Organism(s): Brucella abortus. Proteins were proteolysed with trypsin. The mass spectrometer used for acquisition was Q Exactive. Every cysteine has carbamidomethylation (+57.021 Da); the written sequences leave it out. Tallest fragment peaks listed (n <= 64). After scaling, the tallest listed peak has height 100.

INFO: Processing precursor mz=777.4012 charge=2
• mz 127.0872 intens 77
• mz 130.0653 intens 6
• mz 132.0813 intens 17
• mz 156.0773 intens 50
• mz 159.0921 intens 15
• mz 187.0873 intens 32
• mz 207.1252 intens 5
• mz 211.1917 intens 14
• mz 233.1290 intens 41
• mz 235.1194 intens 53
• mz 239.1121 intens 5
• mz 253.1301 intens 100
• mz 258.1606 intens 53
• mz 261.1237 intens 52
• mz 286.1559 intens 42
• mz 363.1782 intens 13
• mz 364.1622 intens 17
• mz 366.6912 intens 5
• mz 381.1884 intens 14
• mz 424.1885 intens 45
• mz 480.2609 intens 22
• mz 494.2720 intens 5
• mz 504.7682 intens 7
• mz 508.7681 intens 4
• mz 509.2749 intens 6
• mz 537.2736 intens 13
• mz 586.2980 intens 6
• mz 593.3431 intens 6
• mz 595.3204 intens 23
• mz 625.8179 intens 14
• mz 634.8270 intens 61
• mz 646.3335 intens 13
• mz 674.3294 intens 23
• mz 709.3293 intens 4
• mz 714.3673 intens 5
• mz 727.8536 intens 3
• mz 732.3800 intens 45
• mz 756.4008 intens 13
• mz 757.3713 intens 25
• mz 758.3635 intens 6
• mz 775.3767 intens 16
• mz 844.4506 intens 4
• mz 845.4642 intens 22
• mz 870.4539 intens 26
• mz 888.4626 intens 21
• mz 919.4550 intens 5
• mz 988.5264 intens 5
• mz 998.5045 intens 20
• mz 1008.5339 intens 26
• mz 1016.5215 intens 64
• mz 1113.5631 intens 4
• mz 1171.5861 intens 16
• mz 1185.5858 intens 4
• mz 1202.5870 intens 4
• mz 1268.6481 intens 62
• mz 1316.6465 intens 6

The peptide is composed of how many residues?
12 residues long.

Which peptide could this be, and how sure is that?
* VWPYYLHTIQPH - 99%

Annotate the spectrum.
156.0773 -> y1, 253.1301 -> y2, 381.1884 -> y3, 494.2720 -> y4, 595.3204 -> y5, 732.3800 -> y6, 366.6912 -> y6^2, 845.4642 -> y7, 1008.5339 -> y8, 504.7682 -> y8^2, 1171.5861 -> y9, 586.2980 -> y9^2, 1268.6481 -> y10, 634.8270 -> y10^2, 286.1559 -> b2, 709.3293 -> b5, 235.1194 -> y2-H2O, 363.1782 -> y3-H2O, 364.1622 -> y3-NH3, 714.3673 -> y6-H2O, 625.8179 -> y10-H2O^2, 258.1606 -> a2, 233.1290 -> internal PY-CO, 239.1121 -> internal HT, 261.1237 -> internal PY, 424.1885 -> internal PYY, 480.2609 -> internal HTIQ, 537.2736 -> internal PYYL, 674.3294 -> internal PYYLH, 775.3767 -> internal PYYLHT, 159.0921 -> W immonium

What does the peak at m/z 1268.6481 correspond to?
The ion y10 gives the peak at m/z 1268.6481; it corresponds to the last 10 residues (PYYLHTIQPH), charge 1+.

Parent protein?
2,3-bisphosphoglycerate-dependent phosphoglycerate mutase (gpmA, Q576R3), residues 135 to 146.